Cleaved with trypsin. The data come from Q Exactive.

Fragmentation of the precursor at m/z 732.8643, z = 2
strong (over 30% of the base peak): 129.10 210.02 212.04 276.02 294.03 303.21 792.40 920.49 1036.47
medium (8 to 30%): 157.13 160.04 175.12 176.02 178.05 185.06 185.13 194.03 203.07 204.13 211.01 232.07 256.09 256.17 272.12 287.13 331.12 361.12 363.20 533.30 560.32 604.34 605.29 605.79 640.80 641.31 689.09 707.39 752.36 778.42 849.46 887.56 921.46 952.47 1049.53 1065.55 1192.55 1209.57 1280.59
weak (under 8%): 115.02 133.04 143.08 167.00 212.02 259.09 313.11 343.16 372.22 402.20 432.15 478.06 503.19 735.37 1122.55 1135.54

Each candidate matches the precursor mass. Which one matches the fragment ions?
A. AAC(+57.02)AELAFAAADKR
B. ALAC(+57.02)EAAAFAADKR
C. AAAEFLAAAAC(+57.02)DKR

B, i.e. ALAC(+57.02)EAAAFAADKR. b and y ions matched to peaks: 7 for A, 14 for B and 4 for C.

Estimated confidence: almost certain, 99%
Matched peaks:
175.12,y1 +R
303.21,y2 +K
560.32,y5 +AAD
707.39,y6 +F
778.42,y7 +A
849.46,y8 +A
920.49,y9 +A
1049.53,y10 +E
1209.57,y11 +C(+57.02)
605.29,y11²⁺
1280.59,y12 +A
640.80,y12²⁺
185.13,b2 +AL
256.17,b3 +A
1192.55,y11-NH3
157.13,a2
272.12,internal-EAA
343.16,internal-EAAA
361.12,internal-AC(+57.02)E
432.15,internal-AC(+57.02)EA
133.04,imm(C(cam))
605.79,y11²⁺ 13C
641.31,y12²⁺ 13C
Likely co-fragmented peptide: DSAGVDEGMAGLSTR, charge 2, m/z 733.33; its peaks: b2 203.07, b4 331.12, y3 363.20, y5 533.30, y6 604.34, y8 792.40, y10 1036.47, y11 1135.54